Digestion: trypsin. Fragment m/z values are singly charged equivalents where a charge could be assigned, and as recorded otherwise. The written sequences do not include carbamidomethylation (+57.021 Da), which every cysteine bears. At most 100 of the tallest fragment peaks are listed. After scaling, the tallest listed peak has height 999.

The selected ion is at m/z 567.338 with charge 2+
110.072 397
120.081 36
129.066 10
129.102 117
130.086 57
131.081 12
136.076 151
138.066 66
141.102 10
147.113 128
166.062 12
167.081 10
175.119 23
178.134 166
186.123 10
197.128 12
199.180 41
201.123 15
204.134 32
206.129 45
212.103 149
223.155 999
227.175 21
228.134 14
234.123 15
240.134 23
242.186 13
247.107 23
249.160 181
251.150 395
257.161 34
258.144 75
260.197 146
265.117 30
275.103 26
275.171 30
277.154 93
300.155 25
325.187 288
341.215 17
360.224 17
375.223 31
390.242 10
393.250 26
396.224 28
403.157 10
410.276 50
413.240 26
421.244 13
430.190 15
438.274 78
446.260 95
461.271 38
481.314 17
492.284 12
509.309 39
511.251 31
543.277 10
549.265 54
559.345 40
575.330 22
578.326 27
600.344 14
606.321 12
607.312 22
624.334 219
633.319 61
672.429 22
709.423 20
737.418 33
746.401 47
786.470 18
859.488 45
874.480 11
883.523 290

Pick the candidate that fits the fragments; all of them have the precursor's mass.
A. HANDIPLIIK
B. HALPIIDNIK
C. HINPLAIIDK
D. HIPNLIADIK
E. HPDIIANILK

D

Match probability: 99%
Assignments:
147.113  y1 +K
260.197  y2 +I
375.223  y3 +D
446.260  y4 +A
559.345  y5 +I
672.429  y6 +L
786.470  y7 +N
883.523  y8 +P
251.150  b2 +HI
575.330  b5 +PNL
874.480  b8 +IAD
129.102  y1-H2O
130.086  y1-NH3
242.186  y2-H2O
223.155  a2
199.180  int(LI-CO)
212.103  int(PN)
227.175  int(LI)
228.134  int(NL)
300.155  int(IAD)
325.187  int(IPN)
341.215  int(NLI)
413.240  int(LIAD)
438.274  int(IPNL)
509.309  int(PNLIA)
624.334  int(PNLIAD)
110.072  immonium H